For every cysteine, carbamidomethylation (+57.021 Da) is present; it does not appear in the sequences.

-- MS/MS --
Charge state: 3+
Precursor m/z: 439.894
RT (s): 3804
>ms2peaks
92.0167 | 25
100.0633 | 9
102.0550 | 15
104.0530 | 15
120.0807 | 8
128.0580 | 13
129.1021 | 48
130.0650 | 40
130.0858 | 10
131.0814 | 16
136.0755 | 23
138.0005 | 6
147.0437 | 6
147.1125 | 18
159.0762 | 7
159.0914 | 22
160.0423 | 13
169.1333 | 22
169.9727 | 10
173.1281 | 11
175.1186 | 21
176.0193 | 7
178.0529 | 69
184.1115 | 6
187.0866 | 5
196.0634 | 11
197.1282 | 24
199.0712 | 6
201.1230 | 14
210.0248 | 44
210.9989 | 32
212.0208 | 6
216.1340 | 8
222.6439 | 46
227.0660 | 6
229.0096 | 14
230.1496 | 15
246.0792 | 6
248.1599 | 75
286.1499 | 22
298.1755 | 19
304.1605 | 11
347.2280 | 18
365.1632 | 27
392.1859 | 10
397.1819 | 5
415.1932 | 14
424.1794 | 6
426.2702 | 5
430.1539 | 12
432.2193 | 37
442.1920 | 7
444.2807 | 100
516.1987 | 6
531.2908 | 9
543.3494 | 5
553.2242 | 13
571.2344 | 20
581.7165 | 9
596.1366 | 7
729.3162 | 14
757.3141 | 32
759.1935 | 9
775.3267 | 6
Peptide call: EDSKEWVPVTK [0.99]
Modifications: none; Explained intensity: 41%; Cleavages seen: 5 of 10; Taxon: Drosophila melanogaster; Precursor neutral mass: 1316.660 Da; Residues whose order the peaks leave open: E1-W6
Annotated peaks: 102.0550 a1, 129.1021 y1-H2O, 130.0858 y1-NH3, 147.1125 y1, 159.0914 Imm-W, 222.6439 y4++, 227.0660 b2-H2O, 230.1496 y2-H2O, 248.1599 y2, 298.1755 int PVT, 347.2280 y3, 415.1932 int EWV, 426.2702 y4-H2O, 442.1920 b4-H2O, 444.2807 y4, 543.3494 y5, 571.2344 b5-H2O, 757.3141 b6-H2O, 775.3267 b6

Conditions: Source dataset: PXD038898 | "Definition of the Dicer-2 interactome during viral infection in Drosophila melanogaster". Organism: Drosophila melanogaster. The study maps in vivo protein partners of Dicer-2 in adult fruit flies by anti-GFP immunoprecipitation and mass spectrometry. Dicer-2 null flies complemented with wild-type, helicase-mutant or RNase III-mutant GFP::Dicer-2 were compared with control lines (wild-type and GFP-expressing) after mock (TRIS) or Drosophila C virus injection, in triplicate. The sample: material: whole adult flies; extract: anti-GFP immunoprecipitate. The protease used was trypsin. For these measurements the instrument was Q Exactive.